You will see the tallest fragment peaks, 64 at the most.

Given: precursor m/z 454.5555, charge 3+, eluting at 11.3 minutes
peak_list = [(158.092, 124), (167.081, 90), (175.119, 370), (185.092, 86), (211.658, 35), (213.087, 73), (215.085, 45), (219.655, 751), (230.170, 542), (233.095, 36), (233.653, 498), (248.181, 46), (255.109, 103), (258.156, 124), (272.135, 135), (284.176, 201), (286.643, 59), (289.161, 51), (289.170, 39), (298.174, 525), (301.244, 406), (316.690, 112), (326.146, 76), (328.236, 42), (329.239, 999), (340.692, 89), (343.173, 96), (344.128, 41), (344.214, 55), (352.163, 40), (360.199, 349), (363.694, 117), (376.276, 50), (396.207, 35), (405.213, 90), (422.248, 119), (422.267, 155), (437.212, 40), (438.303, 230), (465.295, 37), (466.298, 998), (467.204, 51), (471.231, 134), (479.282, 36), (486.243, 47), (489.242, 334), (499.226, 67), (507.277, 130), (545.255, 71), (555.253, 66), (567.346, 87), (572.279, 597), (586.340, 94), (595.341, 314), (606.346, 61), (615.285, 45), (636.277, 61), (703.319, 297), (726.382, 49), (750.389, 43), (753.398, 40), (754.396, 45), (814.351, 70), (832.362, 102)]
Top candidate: (tmt)-VHEMM(ox)EANR (very high, 99%)
Mods: a TMT 6/10/11-plex tag on the N-terminus and oxidation on M5
Elemental formula: C52[13C]4H93N16[15N]O18S2
Calculated monoisotopic mass: 1360.6430 Da
Precursor error: +1.2 ppm
Share of listed intensity explained: 68%
Cleavages seen: 8 of 8
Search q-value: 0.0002
Protein match: Plexin-B2 (Plxnb2, A6K7K6)
Protein's organism: Rattus norvegicus
Precursor neutral mass: 1360.645 Da
Residues the ladder does not order: none
Fragment ions:
- y1, 175.119
- y2, 289.161
- y3, 360.199
- y4, 489.242
- y5, 636.277
- b1, 329.239
- b2, 466.298
- b2^2, 233.653
- b3, 595.341
- b3^2, 298.174
- b4, 726.382
- b4^2, 363.694
- b5^2, 437.212
- y1-17, 158.092
- y2-17, 272.135
- y3-17, 343.173
- y4-18, 471.231
- y5-64, 572.279
- y6-64, 703.319
- y7-64, 832.362
- b3-18^2, 289.170
- a1, 301.244
- a2, 438.303
- a3, 567.346
- intact tag, 230.170

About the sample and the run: The biological material was derived from Rattus norvegicus. Sample details: material: whole brain. The peptides come from proteins digested with trypsin. Instrument and fragmentation method: Orbitrap Fusion, HCD.